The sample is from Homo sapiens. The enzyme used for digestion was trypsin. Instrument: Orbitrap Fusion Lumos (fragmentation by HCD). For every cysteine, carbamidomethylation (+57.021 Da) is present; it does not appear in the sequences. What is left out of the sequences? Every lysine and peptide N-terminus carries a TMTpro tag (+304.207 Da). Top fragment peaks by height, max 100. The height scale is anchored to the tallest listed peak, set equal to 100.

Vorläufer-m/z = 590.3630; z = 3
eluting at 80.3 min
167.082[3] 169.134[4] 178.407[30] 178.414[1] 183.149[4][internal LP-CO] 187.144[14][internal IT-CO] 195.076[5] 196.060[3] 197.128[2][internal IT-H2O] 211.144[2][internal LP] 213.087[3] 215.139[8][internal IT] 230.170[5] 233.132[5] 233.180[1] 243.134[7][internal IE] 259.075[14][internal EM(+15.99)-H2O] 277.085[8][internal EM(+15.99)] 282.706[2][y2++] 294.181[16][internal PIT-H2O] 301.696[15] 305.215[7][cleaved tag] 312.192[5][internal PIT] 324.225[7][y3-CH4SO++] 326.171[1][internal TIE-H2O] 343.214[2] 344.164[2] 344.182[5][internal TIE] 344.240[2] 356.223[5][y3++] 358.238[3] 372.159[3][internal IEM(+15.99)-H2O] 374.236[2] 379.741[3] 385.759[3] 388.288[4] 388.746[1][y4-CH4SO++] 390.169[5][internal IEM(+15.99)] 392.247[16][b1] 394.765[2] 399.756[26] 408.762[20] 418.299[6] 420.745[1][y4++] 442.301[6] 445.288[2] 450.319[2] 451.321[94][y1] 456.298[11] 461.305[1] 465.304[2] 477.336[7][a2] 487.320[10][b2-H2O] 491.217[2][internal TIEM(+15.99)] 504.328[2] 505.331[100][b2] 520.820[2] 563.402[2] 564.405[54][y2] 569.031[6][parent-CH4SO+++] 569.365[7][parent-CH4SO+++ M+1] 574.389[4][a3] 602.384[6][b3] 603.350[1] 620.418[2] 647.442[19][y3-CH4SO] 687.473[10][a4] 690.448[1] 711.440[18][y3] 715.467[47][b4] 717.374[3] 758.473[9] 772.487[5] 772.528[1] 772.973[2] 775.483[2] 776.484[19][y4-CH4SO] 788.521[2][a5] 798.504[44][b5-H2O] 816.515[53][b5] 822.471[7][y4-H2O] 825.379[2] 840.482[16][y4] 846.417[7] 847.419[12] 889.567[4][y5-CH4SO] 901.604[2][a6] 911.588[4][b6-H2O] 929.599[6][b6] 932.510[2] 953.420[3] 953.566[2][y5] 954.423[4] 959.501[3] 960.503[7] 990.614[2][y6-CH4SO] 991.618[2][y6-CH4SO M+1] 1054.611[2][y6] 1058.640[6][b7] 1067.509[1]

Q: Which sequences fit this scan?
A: {"SLPITIEM(+15.99)LK": "almost certain, 99%"}